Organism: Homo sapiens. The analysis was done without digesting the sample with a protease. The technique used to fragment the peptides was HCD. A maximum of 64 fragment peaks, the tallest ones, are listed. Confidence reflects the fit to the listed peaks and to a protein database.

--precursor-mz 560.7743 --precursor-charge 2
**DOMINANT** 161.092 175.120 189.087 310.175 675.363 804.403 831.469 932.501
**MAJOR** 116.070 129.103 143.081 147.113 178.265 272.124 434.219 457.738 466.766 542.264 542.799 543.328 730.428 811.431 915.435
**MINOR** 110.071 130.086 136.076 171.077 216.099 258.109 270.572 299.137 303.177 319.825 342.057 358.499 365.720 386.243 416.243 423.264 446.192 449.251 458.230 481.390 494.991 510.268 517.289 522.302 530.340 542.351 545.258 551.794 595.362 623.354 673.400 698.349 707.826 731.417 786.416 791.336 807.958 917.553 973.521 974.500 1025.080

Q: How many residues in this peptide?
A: Its length is 9 residues.

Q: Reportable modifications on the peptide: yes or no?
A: The answer is no.

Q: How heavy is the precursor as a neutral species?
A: M = (m/z − 1.00728) × 2 = 1119.534 Da.

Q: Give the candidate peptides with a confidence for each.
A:
- TSQELQMQR (high)

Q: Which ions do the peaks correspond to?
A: 161.092 -> a2, 171.077 -> b2-H2O, 175.120 -> y1, 189.087 -> b2, 299.137 -> b3-H2O, 303.177 -> y2, 434.219 -> y3, 446.192 -> b4, 457.738 -> y7-H2O++, 458.230 -> y7-NH3++, 545.258 -> y4-NH3, 675.363 -> y5, 804.403 -> y6, 915.435 -> y7-NH3

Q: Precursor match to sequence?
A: The expected m/z is 560.7744, making the error -0.2 ppm.

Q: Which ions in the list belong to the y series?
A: y1, y2, y3, y5 and y6.